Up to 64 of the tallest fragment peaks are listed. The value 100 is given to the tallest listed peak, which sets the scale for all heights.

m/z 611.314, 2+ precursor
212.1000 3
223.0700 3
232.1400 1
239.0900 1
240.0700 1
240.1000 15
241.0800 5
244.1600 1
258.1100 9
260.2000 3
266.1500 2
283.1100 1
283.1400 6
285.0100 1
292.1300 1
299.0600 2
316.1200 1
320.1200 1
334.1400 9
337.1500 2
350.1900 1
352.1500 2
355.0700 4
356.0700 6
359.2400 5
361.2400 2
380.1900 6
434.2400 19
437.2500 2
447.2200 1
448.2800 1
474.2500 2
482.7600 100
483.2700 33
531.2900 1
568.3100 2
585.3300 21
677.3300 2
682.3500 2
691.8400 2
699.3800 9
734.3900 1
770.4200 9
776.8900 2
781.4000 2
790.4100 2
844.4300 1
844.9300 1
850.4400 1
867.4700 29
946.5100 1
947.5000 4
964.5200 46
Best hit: EQPPANPEALR
Probability correct: 0.99
Modified residues: none
Monoisotopic mass: 1220.6149 Da
Matched intensity: 76%
Cleavages seen: 6 of 10
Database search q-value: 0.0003
Protein: Proline dehydrogenase (Prodh, F1MAR6)
Position in protein: 54-64
Measured neutral mass: 1220.613 Da
Cleavage: one end was not made by the enzyme
Residues whose order the peaks leave open: E1-Q2, P7-E8, A9-R11
Fragment assignments: y3 (359.2400) | y5 (585.3300) | y6 (699.3800) | y6++ (350.1900) | y7 (770.4200) | y8 (867.4700) | y8++ (434.2400) | y9 (964.5200) | y9++ (482.7600) | b2 (258.1100) | y5-NH3 (568.3100) | y6-NH3 (682.3500) | y8-NH3 (850.4400) | y9-H2O (946.5100) | y9-NH3 (947.5000) | y9-NH3++ (474.2500) | b2-H2O (240.1000) | b2-NH3 (241.0800) | b3-H2O (337.1500) | PPA internal (266.1500) | PAN internal (283.1400) | PPAN internal (380.1900)

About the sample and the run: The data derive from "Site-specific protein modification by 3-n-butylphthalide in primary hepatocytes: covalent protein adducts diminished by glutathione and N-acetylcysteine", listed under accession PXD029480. The material is from Rattus norvegicus. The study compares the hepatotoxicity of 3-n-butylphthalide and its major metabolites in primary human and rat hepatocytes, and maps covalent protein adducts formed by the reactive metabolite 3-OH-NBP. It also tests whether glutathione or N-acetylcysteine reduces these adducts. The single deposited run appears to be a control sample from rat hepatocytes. Primary rat hepatocyte proteins digested and analysed by LC-MS/MS on a Q Exactive HF-X to identify 3-OH-NBP-modified Cys, Lys and Ser sites. The sample was digested using trypsin. Mass spectrometer: Q Exactive HF-X.